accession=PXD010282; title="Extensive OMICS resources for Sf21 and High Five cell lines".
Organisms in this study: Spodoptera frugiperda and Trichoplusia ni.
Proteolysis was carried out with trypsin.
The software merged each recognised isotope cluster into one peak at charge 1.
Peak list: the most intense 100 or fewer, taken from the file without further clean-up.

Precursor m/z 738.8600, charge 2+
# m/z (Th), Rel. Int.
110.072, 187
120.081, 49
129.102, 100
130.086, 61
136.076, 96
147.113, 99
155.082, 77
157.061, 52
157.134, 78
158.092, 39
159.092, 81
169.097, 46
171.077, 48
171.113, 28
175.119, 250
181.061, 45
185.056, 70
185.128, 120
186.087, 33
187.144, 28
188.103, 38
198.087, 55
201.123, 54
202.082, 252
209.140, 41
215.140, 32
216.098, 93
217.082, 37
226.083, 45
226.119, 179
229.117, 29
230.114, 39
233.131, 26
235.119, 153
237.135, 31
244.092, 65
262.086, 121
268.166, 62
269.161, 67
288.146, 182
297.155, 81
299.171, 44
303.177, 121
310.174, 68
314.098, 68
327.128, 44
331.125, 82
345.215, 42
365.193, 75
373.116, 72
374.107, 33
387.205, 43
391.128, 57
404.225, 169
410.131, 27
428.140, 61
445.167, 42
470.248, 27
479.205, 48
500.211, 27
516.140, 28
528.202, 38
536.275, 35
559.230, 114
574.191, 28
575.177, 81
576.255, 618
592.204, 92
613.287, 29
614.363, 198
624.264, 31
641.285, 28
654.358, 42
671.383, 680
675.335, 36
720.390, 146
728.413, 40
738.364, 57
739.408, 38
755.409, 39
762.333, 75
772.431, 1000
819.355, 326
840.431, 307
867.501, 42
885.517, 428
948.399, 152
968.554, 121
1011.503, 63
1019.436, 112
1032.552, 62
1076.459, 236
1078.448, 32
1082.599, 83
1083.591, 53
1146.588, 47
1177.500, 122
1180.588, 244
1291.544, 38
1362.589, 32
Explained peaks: 175.119 -> y_1 +R, 303.177 -> y_2 +Q, 404.225 -> y_3 +T, 614.363 -> y_5 +PL, 671.383 -> y_6 +G, 772.431 -> y_7 +T, 885.517 -> y_8 +I, 1032.552 -> y_9 +M[Oxidation], 1146.588 -> y_10 +N, 202.082 -> b_2 +SN, 331.125 -> b_3 +E, 445.167 -> b_4 +N, 592.204 -> b_5 +M[Oxidation], 158.092 -> y_1-NH3, 654.358 -> y_6-NH3, 755.409 -> y_7-NH3, 867.501 -> y_8-H2O, 968.554 -> y_9-CH4SO, 1082.599 -> y_10-CH4SO, 185.056 -> b_2-NH3, 314.098 -> b_3-NH3, 428.140 -> b_4-NH3, 528.202 -> b_5-CH4SO, 574.191 -> b_5-H2O, 575.177 -> b_5-NH3, 641.285 -> b_6-CH4SO, 268.166 -> int(GPL), 373.116 -> int(ENM[Oxidation]-H2O), 391.128 -> int(ENM[Oxidation])
Proposed sequence: SNENM[Oxidation]ITGPLTQR
Certainty: 99%
Chemical formula: C59H101N19O23S
Monoisotopic mass: 1475.7038 Da
Intensity explained: 42%
Bonds covered: 10 of 12
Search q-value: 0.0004
Order not shown by the fragments: S1-N2, P9-L10